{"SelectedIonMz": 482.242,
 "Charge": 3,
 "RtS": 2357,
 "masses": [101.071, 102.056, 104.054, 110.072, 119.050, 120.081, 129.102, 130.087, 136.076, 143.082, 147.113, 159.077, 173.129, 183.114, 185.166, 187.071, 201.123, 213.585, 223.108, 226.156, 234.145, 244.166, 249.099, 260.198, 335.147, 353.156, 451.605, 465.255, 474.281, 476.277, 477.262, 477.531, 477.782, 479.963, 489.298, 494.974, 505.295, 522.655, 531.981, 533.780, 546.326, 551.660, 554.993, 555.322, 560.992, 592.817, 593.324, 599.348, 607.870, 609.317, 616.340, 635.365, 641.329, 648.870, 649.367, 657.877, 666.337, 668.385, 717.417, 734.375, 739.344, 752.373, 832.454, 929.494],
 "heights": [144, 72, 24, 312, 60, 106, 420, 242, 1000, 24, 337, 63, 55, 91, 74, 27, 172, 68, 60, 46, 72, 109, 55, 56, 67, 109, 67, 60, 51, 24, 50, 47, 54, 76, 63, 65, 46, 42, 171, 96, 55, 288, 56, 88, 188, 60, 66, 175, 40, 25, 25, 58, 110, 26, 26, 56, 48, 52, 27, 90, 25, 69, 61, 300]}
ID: YSQHPDSELQLK (99%)
Modified residues: none; Explained intensity: 51%; Bond coverage: 7 of 11; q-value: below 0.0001; Source protein: Solute carrier family 22 member 23 (Slc22a23, Q3UHH2); Order not fixed by the main ion series: S2-Q3, S7-Q10
Fragment annotation: [(136.076, "imm Y"), (129.102, "y1-H2O"), (147.113, "y1"), (110.072, "imm H"), (929.494, "y8"), (130.087, "y1-NH3"), (101.071, "imm Q"), (641.329, "y11²⁺"), (353.156, "internal-SQH"), (533.780, "y9²⁺"), (102.056, "imm E"), (335.147, "internal-SQH-H2O"), (832.454, "y7"), (465.255, "y8²⁺"), (223.108, "a2"), (260.198, "y2"), (717.417, "y6")]

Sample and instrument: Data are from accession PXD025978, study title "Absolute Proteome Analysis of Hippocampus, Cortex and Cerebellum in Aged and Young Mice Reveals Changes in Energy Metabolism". The material is from Mus musculus. Experimental condition: strain: C57BL/10J; extract: SDS lysate, MED FASP LysC and trypsin digest. Protein cleavage by trypsin. Setup: Q Exactive HF, HCD.